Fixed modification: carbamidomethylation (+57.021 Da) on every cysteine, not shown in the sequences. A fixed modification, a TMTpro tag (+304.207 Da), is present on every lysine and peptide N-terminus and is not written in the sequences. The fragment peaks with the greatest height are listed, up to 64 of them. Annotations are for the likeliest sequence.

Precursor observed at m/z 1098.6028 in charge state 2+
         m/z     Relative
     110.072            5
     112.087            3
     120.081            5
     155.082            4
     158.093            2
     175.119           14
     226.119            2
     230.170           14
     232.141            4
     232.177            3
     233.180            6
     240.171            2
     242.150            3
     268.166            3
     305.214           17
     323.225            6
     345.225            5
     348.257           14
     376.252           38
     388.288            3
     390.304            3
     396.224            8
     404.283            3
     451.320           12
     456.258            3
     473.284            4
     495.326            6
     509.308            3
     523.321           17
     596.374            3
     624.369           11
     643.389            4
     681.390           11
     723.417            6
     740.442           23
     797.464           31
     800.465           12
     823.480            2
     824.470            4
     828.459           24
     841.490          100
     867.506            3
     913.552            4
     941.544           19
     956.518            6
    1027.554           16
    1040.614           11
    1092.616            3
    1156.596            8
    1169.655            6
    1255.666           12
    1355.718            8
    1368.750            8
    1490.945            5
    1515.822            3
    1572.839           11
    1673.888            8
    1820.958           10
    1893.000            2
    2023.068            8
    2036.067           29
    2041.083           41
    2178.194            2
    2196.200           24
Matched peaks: 175.119 = y1+ +R, 232.141 = y2+ +G, 345.225 = y3+ +I, 473.284 = y4+ +Q, 643.389 = y6+ +GI, 740.442 = y7+ +P, 841.490 = y8+ +T, 956.518 = y9+ +D, 1027.554 = y10+ +A, 1156.596 = y11+ +E, 1255.666 = y12+ +V, 1368.750 = y13+ +I, 1515.822 = y14+ +F, 1572.839 = y15+ +G, 1673.888 = y16+ +T, 1820.958 = y17+ +F, 376.252 = b1+ +A, 523.321 = b2+ +F, 624.369 = b3+ +T, 681.390 = b4+ +G, 828.459 = b5+ +F, 941.544 = b6+ +I, 1040.614 = b7+ +V, 1169.655 = b8+ +E, 1355.718 = b10+ +AD, 158.093 = y1-NH3+, 456.258 = y4-NH3+, 723.417 = y7-NH3+, 823.480 = y8-H2O+, 824.470 = y8-NH3+, 348.257 = a1+, 495.326 = a2+, 596.374 = a3+, 800.465 = a5+, 913.552 = a6+, 2196.200 = parent+, 155.082 = internal PG, 242.150 = internal IQ, 268.166 = internal PGI, 396.224 = internal PGIQ, 509.308 = internal PGIQI, 112.087 = imm R-NH3, 120.081 = imm F, 305.214 = whole tag
Possible peptides: {"AFTGFIVEADTPGIQIGR": "firm"}
Modifications: only the fixed ones
Formula: C94[13C]7H159N23[15N]2O29
Share of listed intensity explained: 74%
Bonds covered: 16 of 17
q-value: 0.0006
Protein's organism: Homo sapiens
Order taken from the database: G13-I14

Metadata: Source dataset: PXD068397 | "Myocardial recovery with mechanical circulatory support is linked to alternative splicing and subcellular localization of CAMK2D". The sample originates from Homo sapiens. The protease here was trypsin. Spectra from Q Exactive HF-X. Where isotope peaks gave a fragment's charge, it was converted to its singly charged m/z.